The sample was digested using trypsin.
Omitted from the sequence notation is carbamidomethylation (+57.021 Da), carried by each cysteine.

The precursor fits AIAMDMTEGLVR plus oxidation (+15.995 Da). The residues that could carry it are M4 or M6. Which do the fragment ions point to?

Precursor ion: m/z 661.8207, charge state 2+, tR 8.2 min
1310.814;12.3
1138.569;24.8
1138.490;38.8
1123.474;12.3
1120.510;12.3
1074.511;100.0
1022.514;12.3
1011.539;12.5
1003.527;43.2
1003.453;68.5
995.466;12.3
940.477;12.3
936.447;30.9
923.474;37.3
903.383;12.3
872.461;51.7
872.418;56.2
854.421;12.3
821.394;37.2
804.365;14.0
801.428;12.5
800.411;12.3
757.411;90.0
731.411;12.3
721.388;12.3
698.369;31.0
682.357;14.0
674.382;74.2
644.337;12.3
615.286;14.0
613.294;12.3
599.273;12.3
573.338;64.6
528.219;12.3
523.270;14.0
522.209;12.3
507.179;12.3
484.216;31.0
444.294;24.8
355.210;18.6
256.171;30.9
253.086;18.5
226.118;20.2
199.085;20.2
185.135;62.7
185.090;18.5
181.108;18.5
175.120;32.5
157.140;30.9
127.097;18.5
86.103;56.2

Answer: M6 (AIAMDM[+15.9949]TEGLVR). It is M6, and not M4, that fits y7+ at 821.394 and y8+ at 936.447.

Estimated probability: 99%
Matched peaks: 757.411 = y7-CH4SO+, 674.382 = y6+, 573.338 = y5+, 185.135 = b2+, 872.461 = y8-CH4SO+, 1138.490 = y10+, 821.394 = y7+, 175.120 = y1+, 484.216 = b5-H2O+, 256.171 = b3+, 936.447 = y8+, 444.294 = y4+, 804.365 = y7-NH3+, 1120.510 = y10-H2O+